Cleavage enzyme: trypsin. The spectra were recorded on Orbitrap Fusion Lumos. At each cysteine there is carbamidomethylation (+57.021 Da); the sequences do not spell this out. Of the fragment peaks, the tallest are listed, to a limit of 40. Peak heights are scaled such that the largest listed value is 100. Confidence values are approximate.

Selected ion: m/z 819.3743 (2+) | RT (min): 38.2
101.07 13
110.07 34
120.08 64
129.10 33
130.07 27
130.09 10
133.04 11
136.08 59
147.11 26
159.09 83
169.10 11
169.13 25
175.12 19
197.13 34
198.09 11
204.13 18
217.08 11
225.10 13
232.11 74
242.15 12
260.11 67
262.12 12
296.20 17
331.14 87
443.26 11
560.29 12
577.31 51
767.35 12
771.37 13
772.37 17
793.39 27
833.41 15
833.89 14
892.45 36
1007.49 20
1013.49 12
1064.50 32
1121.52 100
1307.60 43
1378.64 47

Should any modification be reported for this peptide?
None to report.

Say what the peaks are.
| m/z | ion |
|---|---|
| 175.12 | y1 +R |
| 577.31 | y5 |
| 793.39 | y7 +SE |
| 892.45 | y8 +V |
| 1007.49 | y9 +D |
| 1064.50 | y10 +G |
| 1121.52 | y11 +G |
| 1307.60 | y12 +W |
| 1378.64 | y13 +A |
| 260.11 | b2 +CV |
| 331.14 | b3 +A |
| 560.29 | y5-NH3 |
| 133.04 | a1 |
| 232.11 | a2 |
| 217.08 | int(SE) |
| 120.08 | F immonium |
| 159.09 | W immonium |

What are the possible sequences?
CVAWGGDVSEPGFTR - near certain

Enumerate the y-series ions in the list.
y1, y5, y7, y8, y9, y10, y11, y12 and y13.

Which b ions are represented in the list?
b2 and b3.

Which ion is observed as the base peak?
The m/z 1121.52 peak is y11, meaning the last 11 residues (GGDVSEPGFTR), charge 1+.

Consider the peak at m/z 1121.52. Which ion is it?
For m/z 1121.52, the assignment is y11: the last 11 residues (GGDVSEPGFTR), charge 1+.